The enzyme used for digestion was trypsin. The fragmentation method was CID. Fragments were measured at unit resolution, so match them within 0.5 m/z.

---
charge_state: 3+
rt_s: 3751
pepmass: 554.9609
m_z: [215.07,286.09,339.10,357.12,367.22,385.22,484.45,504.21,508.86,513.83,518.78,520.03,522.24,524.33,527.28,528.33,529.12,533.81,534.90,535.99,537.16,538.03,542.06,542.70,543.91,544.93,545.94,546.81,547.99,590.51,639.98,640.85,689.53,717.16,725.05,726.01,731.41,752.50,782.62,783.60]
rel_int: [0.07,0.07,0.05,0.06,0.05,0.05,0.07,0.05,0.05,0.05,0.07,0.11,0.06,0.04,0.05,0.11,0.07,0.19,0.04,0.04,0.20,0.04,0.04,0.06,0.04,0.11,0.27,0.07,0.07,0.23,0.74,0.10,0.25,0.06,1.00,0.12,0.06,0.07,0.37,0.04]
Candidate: VDAVVYLVDAADKER - 99%
Formula: C73H119N19O25
Monoisotopic mass: 1661.8625 Da
Mass error: -0.9 ppm
Bonds covered: 5 of 14
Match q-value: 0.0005
Observed mass: 1661.861 Da
Matched peaks: b2+ at 215.07, b4-H2O+ at 367.22, b4+ at 385.22, y9++ at 508.86, y10++ at 590.51, y11++ at 639.98, y12++ or y6+ at 689.53, y13++ at 725.05, y14++ at 782.62